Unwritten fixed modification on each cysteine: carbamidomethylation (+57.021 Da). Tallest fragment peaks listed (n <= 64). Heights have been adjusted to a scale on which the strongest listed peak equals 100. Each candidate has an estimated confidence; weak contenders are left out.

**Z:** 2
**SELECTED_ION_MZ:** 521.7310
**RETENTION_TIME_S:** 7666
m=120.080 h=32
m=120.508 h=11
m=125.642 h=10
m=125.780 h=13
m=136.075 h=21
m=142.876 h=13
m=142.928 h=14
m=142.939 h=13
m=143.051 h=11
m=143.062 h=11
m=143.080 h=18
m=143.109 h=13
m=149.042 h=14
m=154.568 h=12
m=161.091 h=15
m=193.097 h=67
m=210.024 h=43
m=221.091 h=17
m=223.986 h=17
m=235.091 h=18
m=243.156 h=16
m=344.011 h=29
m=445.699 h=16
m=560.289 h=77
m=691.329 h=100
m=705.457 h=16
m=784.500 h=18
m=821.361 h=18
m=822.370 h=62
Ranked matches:
- GYMMMFPR(+10.01) (60%)
Precursor neutral mass: 1041.447 Da
Explained peaks: {"560.289": "y4", "691.329": "y5", "822.370": "y6", "221.091": "b2", "193.097": "a2", "120.080": "F immonium", "136.075": "Y immonium"}

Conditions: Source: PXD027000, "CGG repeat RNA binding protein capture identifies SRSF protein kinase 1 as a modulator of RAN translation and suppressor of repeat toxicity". The biological source of the sample is Homo sapiens. Sample conditions: strain: HEK293T; material: cells; extract: FLAG pull-down of PP7-tagged RNA. Proteolysis was carried out with trypsin. The spectra come from Orbitrap Fusion, and fragmentation was by HCD.